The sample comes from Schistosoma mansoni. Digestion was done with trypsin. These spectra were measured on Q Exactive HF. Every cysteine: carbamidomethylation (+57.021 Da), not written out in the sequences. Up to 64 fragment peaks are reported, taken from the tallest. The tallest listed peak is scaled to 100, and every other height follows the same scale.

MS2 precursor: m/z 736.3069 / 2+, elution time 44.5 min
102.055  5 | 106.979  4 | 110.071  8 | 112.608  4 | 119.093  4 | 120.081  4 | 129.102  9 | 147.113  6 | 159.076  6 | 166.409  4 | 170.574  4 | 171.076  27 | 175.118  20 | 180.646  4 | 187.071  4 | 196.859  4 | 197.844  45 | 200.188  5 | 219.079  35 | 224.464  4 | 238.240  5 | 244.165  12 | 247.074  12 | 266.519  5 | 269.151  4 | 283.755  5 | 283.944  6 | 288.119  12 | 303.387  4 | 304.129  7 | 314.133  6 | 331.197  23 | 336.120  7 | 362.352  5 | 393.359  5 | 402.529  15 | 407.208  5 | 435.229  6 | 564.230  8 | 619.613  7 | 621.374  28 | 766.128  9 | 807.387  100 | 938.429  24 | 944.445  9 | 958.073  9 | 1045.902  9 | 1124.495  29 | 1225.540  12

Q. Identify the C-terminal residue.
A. K (lysine).

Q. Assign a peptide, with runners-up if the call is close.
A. DMTGEMPESYSPK
How sure: confident, 99%

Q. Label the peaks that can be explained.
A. immonium E = 102.055, y(1)-H2O = 129.102, y(1) = 147.113, int TG = 159.076, int GE = 187.071, a(2) = 219.079, y(2) = 244.165, b(2) = 247.074, int TGE = 288.119, int PES = 314.133, y(3) = 331.197, int PESYS = 564.230, y(7) = 807.387, y(8) = 938.429, y(10) = 1124.495, y(11) = 1225.540